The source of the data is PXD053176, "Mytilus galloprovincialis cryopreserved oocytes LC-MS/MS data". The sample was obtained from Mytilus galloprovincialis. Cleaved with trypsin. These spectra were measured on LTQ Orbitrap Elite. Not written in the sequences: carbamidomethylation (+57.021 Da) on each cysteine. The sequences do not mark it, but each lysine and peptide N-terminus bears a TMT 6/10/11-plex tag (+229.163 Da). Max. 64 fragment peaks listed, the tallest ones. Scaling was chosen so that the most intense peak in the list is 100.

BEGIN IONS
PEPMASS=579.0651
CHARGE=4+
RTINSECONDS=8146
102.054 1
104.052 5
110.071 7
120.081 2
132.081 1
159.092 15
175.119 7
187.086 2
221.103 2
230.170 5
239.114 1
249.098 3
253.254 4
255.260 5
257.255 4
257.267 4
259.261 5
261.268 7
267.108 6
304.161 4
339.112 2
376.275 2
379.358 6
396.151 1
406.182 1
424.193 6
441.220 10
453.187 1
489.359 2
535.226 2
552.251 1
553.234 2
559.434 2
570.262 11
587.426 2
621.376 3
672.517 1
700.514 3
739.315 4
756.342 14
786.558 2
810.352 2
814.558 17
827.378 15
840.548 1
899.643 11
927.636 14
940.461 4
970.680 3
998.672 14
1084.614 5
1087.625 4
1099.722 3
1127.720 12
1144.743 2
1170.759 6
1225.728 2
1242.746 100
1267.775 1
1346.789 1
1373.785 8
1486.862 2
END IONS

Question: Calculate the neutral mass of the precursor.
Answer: Taking the proton mass 1.00728 off the m/z and then multiplying by 4 gives 2312.231 Da.

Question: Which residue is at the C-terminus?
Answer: Arginine, R.

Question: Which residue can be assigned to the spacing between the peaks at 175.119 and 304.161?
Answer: gap=129.042; residue=glutamate (E); residue mass=129.043

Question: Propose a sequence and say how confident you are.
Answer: KINLAEDMLAWEHER 0.99

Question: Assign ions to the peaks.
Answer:
175.119  y(1)+
304.161  y(2)+
441.220  y(3)+
570.262  y(4)+
756.342  y(5)+
827.378  y(6)+
940.461  y(7)+
587.426  b(1)+
700.514  b(2)+
814.558  b(3)+
927.636  b(4)+
998.672  b(5)+
1127.720  b(6)+
1242.746  b(7)+
1373.785  b(8)+
1486.862  b(9)+
424.193  y(3)-NH3+
552.251  y(4)-H2O+
553.234  y(4)-NH3+
739.315  y(5)-NH3+
810.352  y(6)-NH3+
1225.728  b(7)-NH3+
559.434  a(1)+
672.517  a(2)+
786.558  a(3)+
899.643  a(4)+
970.680  a(5)+
1099.722  a(6)+
239.114  int EH-CO
249.098  int EH-H2O
267.108  int EH
396.151  int EHE
453.187  int WEH
102.054  imm E
104.052  imm M
110.071  imm H
159.092  imm W
230.170  intact tag

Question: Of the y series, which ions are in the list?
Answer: y1, y2, y3, y4, y5, y6 and y7.

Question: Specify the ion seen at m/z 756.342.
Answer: m/z 756.342: y(5)+, the last 5 residues (WEHER), charge 1+.

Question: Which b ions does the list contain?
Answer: b1, b2, b3, b4, b5, b6, b7, b8 and b9.

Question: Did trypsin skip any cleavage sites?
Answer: Missed sites: 1, after K1.